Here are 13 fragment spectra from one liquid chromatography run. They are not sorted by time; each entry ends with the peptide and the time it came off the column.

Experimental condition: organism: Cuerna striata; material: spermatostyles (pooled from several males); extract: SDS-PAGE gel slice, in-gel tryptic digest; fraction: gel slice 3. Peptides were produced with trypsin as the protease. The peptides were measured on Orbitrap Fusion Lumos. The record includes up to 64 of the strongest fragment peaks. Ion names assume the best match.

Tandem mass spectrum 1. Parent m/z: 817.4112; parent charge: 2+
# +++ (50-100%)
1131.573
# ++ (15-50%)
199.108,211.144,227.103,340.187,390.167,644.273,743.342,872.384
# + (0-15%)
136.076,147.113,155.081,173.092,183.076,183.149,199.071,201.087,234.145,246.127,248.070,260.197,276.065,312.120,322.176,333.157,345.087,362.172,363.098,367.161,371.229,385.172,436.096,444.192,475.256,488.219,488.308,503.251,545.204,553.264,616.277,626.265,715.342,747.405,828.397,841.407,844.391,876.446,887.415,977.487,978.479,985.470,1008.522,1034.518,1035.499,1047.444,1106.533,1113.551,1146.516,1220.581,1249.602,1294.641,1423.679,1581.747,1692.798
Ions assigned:
147.113	y1 +K
260.197	y2 +L
488.308	y4 +VE
747.405	y6 +C(cam)V
876.446	y7 +E
1034.518	y9 +GT
1131.573	y10 +P
1294.641	y11 +Y
1423.679	y12 +E
211.144	b2 +LP
340.187	b3 +E
503.251	b4 +Y
887.415	b8
1047.444	b9 +C(cam)
1146.516	b10 +V
371.229	y3-H2O
1113.551	y10-H2O
322.176	b3-H2O
183.149	a2
475.256	a4
155.081	PG internal
199.108	PE-CO internal
227.103	PE internal
385.172	PGTE internal
390.167	PEY internal
488.219	EC(cam)VV internal
545.204	PGTEC(cam) internal
644.273	PGTEC(cam)V internal
136.076	imm. Y
Best candidate: LPEYPGTEC(cam)VVELK
Match probability: 0.99
tR = 78.1 min

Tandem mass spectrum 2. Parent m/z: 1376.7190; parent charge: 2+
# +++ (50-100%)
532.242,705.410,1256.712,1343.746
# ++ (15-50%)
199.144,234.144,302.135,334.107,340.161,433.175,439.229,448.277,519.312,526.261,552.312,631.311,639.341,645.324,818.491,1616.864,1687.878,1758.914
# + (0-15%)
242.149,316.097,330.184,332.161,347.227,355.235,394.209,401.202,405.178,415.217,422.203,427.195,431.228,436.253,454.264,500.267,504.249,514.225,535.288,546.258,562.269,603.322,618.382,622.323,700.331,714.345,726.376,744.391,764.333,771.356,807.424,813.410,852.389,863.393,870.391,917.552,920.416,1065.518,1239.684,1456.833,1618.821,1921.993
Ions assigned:
234.144	y2 +SK
347.227	y3 +L
448.277	y4 +T
519.312	y5 +A
618.382	y6 +V
705.410	y7 +S
818.491	y8 +I
917.552	y9 +V
1256.712	y12 +PNQ
1343.746	y13 +S
1456.833	y14 +L
1616.864	y15 +C(cam)
1687.878	y16 +A
1758.914	y17 +A
1921.993	y18 +Y
199.144	b2 +VV
330.184	b3 +M
532.242	b5 +SD
631.311	b6 +V
744.391	b7 +L
1065.518	b10 +SYA
1239.684	y12-NH3
514.225	b5-H2O
726.376	b7-H2O
813.410	b8-H2O
504.249	a5
302.135	SDV internal
316.097	MSD-H2O internal
334.107	MSD internal
340.161	PNQ internal
415.217	SDVL internal
427.195	SPNQ internal
433.175	VMSD internal
439.229	PNQV internal
552.312	PNQVI internal
639.341	PNQVIS internal
Best candidate: VVMSDVLSYAAC(cam)LSPNQVISVATLSK
Match probability: 0.99
tR = 111.9 min

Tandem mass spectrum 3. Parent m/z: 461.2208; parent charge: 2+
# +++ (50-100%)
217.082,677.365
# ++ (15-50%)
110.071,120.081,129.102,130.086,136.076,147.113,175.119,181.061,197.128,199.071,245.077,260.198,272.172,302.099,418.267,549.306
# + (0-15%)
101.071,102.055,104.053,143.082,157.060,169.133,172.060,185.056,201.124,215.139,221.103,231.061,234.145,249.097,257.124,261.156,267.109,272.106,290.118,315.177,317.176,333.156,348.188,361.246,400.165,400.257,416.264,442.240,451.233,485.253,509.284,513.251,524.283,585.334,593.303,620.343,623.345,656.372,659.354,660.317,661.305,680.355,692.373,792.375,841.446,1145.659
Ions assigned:
147.113	y1 +K
260.198	y2 +L
361.246	y3 +T
418.267	y4 +G
549.306	y5 +M
620.343	y6 +A
677.365	y7 +G
245.077	b2 +DE
302.099	b3 +G
129.102	y1-H2O
130.086	y1-NH3
400.257	y4-H2O
201.124	y4-NH3++
659.354	y7-H2O
217.082	a2
197.128	TL-H2O internal
215.139	TL internal
272.106	MGT-H2O internal
290.118	MGT internal
102.055	imm. E
104.053	imm. M
Best candidate: DEGAMGTLK
Match probability: 0.99
tR = 43.2 min

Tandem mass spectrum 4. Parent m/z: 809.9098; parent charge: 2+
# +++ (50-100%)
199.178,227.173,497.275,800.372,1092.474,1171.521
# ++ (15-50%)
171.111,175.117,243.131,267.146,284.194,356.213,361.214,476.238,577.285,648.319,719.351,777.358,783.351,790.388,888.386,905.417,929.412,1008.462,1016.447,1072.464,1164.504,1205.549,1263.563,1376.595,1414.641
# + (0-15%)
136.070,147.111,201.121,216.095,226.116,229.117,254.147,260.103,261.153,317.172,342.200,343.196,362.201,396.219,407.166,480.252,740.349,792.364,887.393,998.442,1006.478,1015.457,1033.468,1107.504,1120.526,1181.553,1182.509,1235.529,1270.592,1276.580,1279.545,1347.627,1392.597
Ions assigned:
147.111	y1 +K
261.153	y2 +N
362.201	y3 +T
476.238	y4 +N
577.285	y5 +T
648.319	y6 +A
777.358	y7 +E
905.417	y8 +Q
1033.468	y9 +Q
1164.504	y10 +M
1263.563	y11 +V
1392.597	y12 +E
227.173	b2 +IL
356.213	b3 +E
887.393	y8-H2O
888.386	y8-NH3
1015.457	y9-H2O
1016.447	y9-NH3
199.178	a2
342.200	LEV internal
Best candidate: ILEVMQQEATNTNK
Match probability: 0.99
tR = 60.3 min

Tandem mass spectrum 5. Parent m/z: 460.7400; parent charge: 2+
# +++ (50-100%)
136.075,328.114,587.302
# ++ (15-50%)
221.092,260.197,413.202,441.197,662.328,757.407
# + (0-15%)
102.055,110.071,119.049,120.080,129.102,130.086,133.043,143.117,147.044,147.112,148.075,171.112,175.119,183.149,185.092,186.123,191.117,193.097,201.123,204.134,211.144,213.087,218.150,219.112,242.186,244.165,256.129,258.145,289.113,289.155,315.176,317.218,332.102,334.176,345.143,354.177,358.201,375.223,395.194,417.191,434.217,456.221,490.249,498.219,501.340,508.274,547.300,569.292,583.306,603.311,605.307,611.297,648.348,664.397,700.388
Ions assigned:
147.112	y1 +K
260.197	y2 +L
375.223	y3 +D
490.249	y4 +D
587.302	y5 +P
700.388	y6 +L
757.407	y7 +G
221.092	b2 +YG
334.176	b3 +L
129.102	y1-H2O
130.086	y1-NH3
242.186	y2-H2O
569.292	y5-H2O
193.097	a2
143.117	GL-CO internal
171.112	GL internal
183.149	LP-CO internal
185.092	PD-CO internal
211.144	LP internal
213.087	PD internal
328.114	PDD internal
441.197	LPDD internal
136.075	imm. Y
Best candidate: YGLPDDLK
Match probability: 0.99
tR = 62.4 min

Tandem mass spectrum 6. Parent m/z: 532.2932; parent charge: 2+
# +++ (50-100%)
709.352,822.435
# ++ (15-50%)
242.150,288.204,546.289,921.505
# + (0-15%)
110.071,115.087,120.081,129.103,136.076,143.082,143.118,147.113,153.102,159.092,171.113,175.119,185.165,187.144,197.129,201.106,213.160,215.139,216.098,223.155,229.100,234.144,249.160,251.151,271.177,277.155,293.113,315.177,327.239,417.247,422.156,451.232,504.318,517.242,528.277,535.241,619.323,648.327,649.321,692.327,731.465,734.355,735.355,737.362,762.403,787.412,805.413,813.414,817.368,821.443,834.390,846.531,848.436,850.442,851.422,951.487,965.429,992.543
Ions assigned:
175.119	y1 +R
288.204	y2 +L
417.247	y3 +E
546.289	y4 +E
709.352	y5 +Y
822.435	y6 +L
921.505	y7 +V
992.543	y8 +A
143.082	b2 +AA
242.150	b3 +V
271.177	y2-NH3
528.277	y4-H2O
692.327	y5-NH3
805.413	y6-NH3
115.087	a2
143.118	AV-CO internal
171.113	AV internal
185.165	VL-CO internal
213.160	VL internal
249.160	LY-CO internal
277.155	LY internal
293.113	YE internal
422.156	YEE internal
535.241	LYEE internal
136.076	imm. Y
Best candidate: AAVLYEELR
Match probability: 0.99
tR = 65.3 min

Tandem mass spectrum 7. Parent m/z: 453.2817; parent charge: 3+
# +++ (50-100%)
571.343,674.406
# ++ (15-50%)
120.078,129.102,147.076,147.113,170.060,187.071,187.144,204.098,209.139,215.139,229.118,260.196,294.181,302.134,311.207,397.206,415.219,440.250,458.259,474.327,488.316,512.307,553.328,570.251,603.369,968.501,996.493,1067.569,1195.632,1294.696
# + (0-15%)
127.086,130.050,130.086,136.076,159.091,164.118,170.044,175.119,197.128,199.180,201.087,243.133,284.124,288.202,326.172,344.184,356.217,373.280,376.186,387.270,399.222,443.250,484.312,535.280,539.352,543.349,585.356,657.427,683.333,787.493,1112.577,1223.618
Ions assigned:
147.113	y1 +K
260.196	y2 +L
373.280	y3 +L
187.144	y3++
474.327	y4 +T
603.369	y5 +E
674.406	y6 +A
787.493	y7 +L
458.259	b4
571.343	b5 +L
129.102	y1-H2O
130.086	y1-NH3
585.356	y5-H2O
311.207	b3-H2O
440.250	b4-H2O
553.328	b5-H2O
543.349	a5
284.124	AET-H2O internal
302.134	AET internal
356.217	LEL internal
415.219	LAET internal
484.312	KLEL internal
Best candidate: SKLELLAETLLK
Match probability: 0.99
tR = 94.4 min

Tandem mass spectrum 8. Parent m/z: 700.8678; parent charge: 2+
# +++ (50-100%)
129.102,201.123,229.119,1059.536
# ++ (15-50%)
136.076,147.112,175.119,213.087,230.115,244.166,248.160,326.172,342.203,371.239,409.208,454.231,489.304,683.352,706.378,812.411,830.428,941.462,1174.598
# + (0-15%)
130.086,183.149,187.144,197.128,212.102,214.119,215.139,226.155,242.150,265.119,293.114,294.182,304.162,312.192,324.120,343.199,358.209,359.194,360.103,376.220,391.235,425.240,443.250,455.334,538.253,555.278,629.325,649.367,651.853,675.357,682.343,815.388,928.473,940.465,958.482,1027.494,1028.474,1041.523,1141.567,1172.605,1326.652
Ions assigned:
147.112	y1 +K
248.160	y2 +T
376.220	y3 +Q
489.304	y4 +L
830.428	y7 +EPD
958.482	y8 +Q
1059.536	y9 +T
1172.605	y10 +L
229.119	b2 +DL
342.203	b3 +L
443.250	b4 +T
129.102	y1-H2O
130.086	y1-NH3
358.209	y3-H2O
359.194	y3-NH3
812.411	y7-H2O
940.465	y8-H2O
941.462	y8-NH3
1041.523	y9-H2O
425.240	b4-H2O
682.343	b6-H2O
201.123	a2
187.144	LT-CO internal
197.128	LT-H2O internal
212.102	TQ-H2O internal
213.087	PD internal
215.139	LT internal
230.115	TQ internal
242.150	LQ internal
326.172	PDL internal
343.199	LTQ internal
454.231	PDLQ internal
555.278	PDLQT internal
Best candidate: DLLTQEPDLQTK
Match probability: 0.99
tR = 71.0 min

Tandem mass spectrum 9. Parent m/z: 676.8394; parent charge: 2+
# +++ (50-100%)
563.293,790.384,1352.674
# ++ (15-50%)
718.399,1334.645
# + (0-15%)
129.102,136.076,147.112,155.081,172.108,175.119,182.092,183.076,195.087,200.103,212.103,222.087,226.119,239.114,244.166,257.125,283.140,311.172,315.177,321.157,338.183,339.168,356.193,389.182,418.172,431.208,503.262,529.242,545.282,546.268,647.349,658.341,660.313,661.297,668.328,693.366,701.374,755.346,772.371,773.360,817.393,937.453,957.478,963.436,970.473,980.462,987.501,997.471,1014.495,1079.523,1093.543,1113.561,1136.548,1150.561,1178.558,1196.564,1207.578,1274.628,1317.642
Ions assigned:
175.119	y1 +R
338.183	y2 +Y
563.293	y4 +PQ
200.103	b2 +QA
257.125	b3 +G
356.193	b4 +V
790.384	b7 +YRD
1178.558	b10 +PQY
321.157	y2-NH3
545.282	y4-H2O
546.268	y4-NH3
660.313	y5-H2O
661.297	y5-NH3
817.393	y6-NH3
980.462	y7-NH3
1079.523	y8-NH3
1136.548	y9-NH3
1207.578	y10-NH3
182.092	b2-H2O
183.076	b2-NH3
239.114	b3-H2O
339.168	b4-NH3
772.371	b7-H2O
773.360	b7-NH3
172.108	a2
1150.561	a10
668.328	precursor-NH3++
1352.674	precursor
226.119	PQ internal
389.182	PQY internal
136.076	imm. Y
Best candidate: QAGVYRDPQYR
Match probability: 0.99
tR = 35.0 min

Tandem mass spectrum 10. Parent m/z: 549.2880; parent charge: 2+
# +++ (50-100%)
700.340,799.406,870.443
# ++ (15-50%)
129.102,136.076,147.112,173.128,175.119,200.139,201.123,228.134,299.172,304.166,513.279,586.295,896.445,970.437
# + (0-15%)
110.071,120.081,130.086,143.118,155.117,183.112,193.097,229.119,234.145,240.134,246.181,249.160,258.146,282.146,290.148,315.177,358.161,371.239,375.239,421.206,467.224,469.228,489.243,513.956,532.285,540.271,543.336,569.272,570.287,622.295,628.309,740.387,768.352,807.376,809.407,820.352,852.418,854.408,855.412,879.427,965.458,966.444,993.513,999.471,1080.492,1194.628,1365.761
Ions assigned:
175.119	y1 +R
290.148	y2 +D
489.243	y4 +AQ
586.295	y5 +P
700.340	y6 +N
799.406	y7 +V
870.443	y8 +A
228.134	b2 +NL
299.172	b3 +A
569.272	y5-NH3
282.146	b3-NH3
200.139	a2
Best candidate: NLAVNPAQDR
Match probability: 0.99
tR = 42.9 min

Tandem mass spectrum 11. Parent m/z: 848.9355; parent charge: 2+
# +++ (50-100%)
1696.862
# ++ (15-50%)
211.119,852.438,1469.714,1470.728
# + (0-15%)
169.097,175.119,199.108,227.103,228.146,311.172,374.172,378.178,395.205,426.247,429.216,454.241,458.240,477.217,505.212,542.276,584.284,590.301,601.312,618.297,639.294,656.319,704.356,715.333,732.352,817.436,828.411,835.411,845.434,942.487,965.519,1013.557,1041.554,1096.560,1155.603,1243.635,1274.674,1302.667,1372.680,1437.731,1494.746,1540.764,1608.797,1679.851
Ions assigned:
175.119	y1 +R
395.205	y3 +YG
542.276	y4 +F
656.319	y5 +N
852.438	y7 +PV
965.519	y8 +L
1096.560	y9 +M
1243.635	y10 +F
1372.680	y11 +E
1469.714	y12 +P
228.146	b2 +AR
454.241	b4 +PE
601.312	b5 +F
732.352	b6 +M
845.434	b7 +L
942.487	b8 +P
1041.554	b9 +V
1155.603	b10 +N
1302.667	b11 +F
378.178	y3-NH3
639.294	y5-NH3
835.411	y7-NH3
1608.797	y13-NH3
211.119	b2-NH3
584.284	b5-NH3
715.333	b6-NH3
828.411	b7-NH3
426.247	a4
704.356	a6
817.436	a7
1013.557	a9
1274.674	a11
1696.862	precursor
199.108	PE-CO internal
227.103	PE internal
311.172	PVN internal
374.172	PEF internal
458.240	PVNF internal
505.212	PEFM internal
618.297	PEFML internal
1470.728	y12 isotope
Best candidate: ARPEFMLPVNFYGR
Match probability: 0.99
tR = 88.7 min

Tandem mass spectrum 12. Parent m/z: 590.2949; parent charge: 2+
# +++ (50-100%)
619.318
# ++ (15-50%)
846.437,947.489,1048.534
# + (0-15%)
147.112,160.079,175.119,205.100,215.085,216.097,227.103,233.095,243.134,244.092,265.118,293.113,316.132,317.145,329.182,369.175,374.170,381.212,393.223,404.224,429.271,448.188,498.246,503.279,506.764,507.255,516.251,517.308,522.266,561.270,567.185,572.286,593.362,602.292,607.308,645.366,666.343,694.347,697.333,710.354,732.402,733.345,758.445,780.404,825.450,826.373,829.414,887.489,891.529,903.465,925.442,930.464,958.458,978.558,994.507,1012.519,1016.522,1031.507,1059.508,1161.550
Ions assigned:
175.119	y1 +R
393.223	y3 +FA
522.266	y4 +E
619.318	y5 +P
732.402	y6 +L
846.437	y7 +N
947.489	y8 +T
1048.534	y9 +T
233.095	b2 +MT
448.188	b4 +TN
561.270	b5 +L
602.292	y5-NH3
829.414	y7-NH3
930.464	y8-NH3
1031.507	y9-NH3
215.085	b2-H2O
316.132	b3-H2O
205.100	a2
216.097	TN internal
227.103	PE internal
317.145	TTN internal
329.182	TNL internal
374.170	PEF internal
Best candidate: MTTNLPEFAR
Match probability: 0.99
tR = 67.3 min

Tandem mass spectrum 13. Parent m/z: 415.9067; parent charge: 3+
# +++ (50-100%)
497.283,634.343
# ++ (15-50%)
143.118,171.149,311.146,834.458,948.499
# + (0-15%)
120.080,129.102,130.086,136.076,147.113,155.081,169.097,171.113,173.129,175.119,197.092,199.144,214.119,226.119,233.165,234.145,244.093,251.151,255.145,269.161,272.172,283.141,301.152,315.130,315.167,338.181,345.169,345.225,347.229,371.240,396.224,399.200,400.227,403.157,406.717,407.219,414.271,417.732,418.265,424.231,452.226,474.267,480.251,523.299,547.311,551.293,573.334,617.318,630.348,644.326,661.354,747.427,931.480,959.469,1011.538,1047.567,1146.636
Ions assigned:
175.119	y1 +R
272.172	y2 +P
400.227	y3 +Q
497.283	y4 +P
634.343	y5 +H
747.427	y6 +L
834.458	y7 +S
417.732	y7++
948.499	y8 +N
1047.567	y9 +V
1146.636	y10 +V
199.144	b2 +VV
255.145	y2-NH3
480.251	y4-NH3
617.318	y5-NH3
931.480	y8-NH3
171.149	a2
214.119	VN internal
226.119	PQ internal
251.151	LH internal
283.141	VNS-H2O internal
301.152	VNS internal
315.167	NSL internal
338.181	SLH internal
452.226	NSLH internal
Best candidate: VVVNSLHPQPR
Match probability: 0.99
tR = 38.9 min